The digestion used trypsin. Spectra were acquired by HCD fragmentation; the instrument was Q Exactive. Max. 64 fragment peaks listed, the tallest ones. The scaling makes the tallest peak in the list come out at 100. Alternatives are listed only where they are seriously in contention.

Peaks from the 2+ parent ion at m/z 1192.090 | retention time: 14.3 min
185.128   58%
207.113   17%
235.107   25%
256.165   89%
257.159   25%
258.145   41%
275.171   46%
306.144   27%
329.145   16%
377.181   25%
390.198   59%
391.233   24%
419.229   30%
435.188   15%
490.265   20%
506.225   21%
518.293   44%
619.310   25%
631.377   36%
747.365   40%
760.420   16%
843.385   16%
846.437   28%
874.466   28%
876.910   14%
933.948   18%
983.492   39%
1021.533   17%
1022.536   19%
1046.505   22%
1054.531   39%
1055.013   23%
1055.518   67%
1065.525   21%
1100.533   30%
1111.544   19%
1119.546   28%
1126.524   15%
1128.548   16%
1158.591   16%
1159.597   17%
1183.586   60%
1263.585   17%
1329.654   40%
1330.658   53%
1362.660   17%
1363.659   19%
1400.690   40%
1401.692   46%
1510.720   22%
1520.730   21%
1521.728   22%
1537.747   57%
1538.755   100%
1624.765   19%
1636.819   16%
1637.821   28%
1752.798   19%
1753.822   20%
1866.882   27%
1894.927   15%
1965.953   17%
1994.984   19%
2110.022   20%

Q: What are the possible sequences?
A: AIAYAEQVHAGNHFNELKDQK
Certainty: 99%

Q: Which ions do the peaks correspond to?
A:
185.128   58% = b2+
207.113   17% = int. AY-CO
235.107   25% = int. AY
256.165   89% = b3+
257.159   25% = y2-H2O+
258.145   41% = y2-NH3+
275.171   46% = y2+
306.144   27% = int. AYA
329.145   16% = int. AEQ
377.181   25% = ?
390.198   59% = y3+
391.233   24% = a4+
419.229   30% = b4+
435.188   15% = int. AYAE
490.265   20% = b5+
506.225   21% = ?
518.293   44% = y4+
619.310   25% = b6+
631.377   36% = y5+
747.365   40% = b7+
760.420   16% = y6+
843.385   16% = ?
846.437   28% = b8+
874.466   28% = y7+
876.910   14% = b16++
933.948   18% = ?
983.492   39% = b9+
1021.533   17% = y8+
1022.536   19% = y8+ isotope
1046.505   22% = b19-NH3++
1054.531   39% = b10+
1055.013   23% = b19++
1055.518   67% = y18-H2O++
1065.525   21% = ?
1100.533   30% = ?
1111.544   19% = b11+
1119.546   28% = ?
1126.524   15% = ?
1128.548   16% = ?
1158.591   16% = y9+
1159.597   17% = y9+ isotope
1183.586   60% = precursor-NH3++
1263.585   17% = ?
1329.654   40% = y11+
1330.658   53% = y11+ isotope
1362.660   17% = b13+
1363.659   19% = b13+ isotope
1400.690   40% = y12+
1401.692   46% = y12+ isotope
1510.720   22% = ?
1520.730   21% = y13-NH3+
1521.728   22% = y13-NH3+ isotope
1537.747   57% = y13+
1538.755   100% = y13+ isotope
1624.765   19% = ?
1636.819   16% = y14+
1637.821   28% = y14+ isotope
1752.798   19% = b16+
1753.822   20% = ?
1866.882   27% = ?
1894.927   15% = ?
1965.953   17% = ?
1994.984   19% = ?
2110.022   20% = y18-H2O+

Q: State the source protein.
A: Rubrerythrin (Cthe_1771, A3DGB3, Acetivibrio thermocellus), residues 47 to 67.

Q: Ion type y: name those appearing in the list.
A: y2, y3, y4, y5, y6, y7, y8, y9, y11, y12, y13 and y14.

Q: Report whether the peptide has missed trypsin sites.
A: Number missed: 1, directly after K18.

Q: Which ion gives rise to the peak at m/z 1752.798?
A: The ion b16+ gives the peak at m/z 1752.798; it corresponds to the first 16 residues (AIAYAEQVHAGNHFNE), charge 1+.